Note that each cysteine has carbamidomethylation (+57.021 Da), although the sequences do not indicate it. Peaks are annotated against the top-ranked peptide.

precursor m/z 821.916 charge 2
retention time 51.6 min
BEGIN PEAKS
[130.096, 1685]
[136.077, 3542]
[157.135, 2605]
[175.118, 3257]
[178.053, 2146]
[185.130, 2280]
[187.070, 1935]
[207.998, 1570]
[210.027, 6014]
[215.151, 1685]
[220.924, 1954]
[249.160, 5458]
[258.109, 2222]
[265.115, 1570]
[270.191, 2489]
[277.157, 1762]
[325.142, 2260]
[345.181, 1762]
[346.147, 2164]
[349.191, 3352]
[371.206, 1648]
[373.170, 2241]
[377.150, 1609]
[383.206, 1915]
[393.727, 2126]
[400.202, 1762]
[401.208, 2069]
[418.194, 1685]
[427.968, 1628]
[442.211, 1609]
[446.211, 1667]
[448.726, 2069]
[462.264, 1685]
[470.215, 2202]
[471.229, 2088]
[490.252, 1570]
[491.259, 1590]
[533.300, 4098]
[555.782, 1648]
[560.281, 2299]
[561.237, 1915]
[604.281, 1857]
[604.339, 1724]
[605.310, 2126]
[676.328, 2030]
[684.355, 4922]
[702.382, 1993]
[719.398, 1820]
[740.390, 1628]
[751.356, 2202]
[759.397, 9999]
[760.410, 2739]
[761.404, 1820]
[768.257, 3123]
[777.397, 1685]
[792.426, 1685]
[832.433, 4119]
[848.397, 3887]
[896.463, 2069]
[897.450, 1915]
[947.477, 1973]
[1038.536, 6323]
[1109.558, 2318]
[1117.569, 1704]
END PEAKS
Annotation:
m/z 136.08: imm. Y
m/z 175.12: y(1)
m/z 249.16: a(2)
m/z 277.16: b(2)
m/z 371.21: LAW internal
m/z 448.73: y(8)(2+)
m/z 491.26: b(9)(2+)
m/z 533.30: y(5)
m/z 555.78: b(10)(2+)
m/z 605.31: b(5)
m/z 740.39: y(14)(2+)
m/z 759.40: y(7)
m/z 896.46: y(8)
m/z 1038.54: y(10)
m/z 1109.56: y(11)
Proposed sequence: YLAWAAAHPEGSLTR
Conf.: 99%
Modified residues: none | Formula: C75H111N21O21 | Monoisotopic mass: 1641.8263 Da | Intensity explained: 31% | From protein: Uncharacterized protein (CHLRE_11g482450v5, A0A2K3D8T4) | Taxon: Chlamydomonas reinhardtii | Precursor neutral mass: 1641.817 Da | Stretches of unproven order: A3-W4, G11-T14

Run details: Sample origin: Chlamydomonas reinhardtii. The study examines how the green alga Chlamydomonas reinhardtii adapts to moderate salt stress, which raises neutral lipid content without slowing growth. Exponential-phase cultures were given 0.1 M NaCl or plain TAP medium for 24 hours, and the nuclear proteome was compared in three biological replicates per condition. The peptides result from digestion with trypsin. The peptides were measured on maXis.